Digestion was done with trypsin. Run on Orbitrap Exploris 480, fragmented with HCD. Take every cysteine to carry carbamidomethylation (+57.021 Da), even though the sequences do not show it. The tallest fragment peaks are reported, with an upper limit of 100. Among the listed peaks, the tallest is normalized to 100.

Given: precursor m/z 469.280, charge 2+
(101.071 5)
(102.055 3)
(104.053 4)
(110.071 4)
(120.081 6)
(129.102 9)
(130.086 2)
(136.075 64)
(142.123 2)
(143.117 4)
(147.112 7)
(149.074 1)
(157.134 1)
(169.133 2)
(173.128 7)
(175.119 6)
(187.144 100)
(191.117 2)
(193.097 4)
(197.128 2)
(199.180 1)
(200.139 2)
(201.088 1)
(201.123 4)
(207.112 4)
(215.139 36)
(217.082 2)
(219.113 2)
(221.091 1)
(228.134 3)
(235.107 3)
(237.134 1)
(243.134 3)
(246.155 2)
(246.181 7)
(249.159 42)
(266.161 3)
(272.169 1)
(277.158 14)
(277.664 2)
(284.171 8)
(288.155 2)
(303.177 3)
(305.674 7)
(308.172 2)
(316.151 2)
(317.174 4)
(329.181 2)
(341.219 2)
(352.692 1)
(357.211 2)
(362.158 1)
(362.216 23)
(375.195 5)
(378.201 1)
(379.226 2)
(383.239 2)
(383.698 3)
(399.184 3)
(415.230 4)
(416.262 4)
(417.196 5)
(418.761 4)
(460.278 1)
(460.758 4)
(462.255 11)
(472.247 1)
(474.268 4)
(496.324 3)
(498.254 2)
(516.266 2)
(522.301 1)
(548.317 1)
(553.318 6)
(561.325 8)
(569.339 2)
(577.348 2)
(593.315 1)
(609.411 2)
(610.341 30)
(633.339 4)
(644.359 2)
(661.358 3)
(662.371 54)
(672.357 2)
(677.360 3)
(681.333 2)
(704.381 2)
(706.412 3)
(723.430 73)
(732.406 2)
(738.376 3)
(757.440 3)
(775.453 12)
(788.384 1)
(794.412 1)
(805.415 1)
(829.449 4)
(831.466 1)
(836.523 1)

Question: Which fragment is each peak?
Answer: Q immonium = 101.071, H immonium = 110.071, y1 = 175.119, a2 = 187.144, b2-H2O = 197.128, b2 = 215.139, y2 = 303.177, y5++ = 305.674, internal LGH = 308.172, y6++ = 362.216, y3 = 416.262, y7++ = 418.761, prec-H2O++ = 460.278, b5 = 522.301, y4 = 553.318, y5-NH3 = 593.315, y5 = 610.341, y6 = 723.430, y7 = 836.523

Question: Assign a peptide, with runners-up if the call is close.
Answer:
1. TILGHLQR (confidence 99%)

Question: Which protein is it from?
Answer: ATP-dependent 6-phosphofructokinase 2 (pfkA2, Q8A624, Bacteroides thetaiotaomicron), residues 252 to 259 (not unique: other genes encoding it, 2).

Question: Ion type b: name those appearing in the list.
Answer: b2 and b5.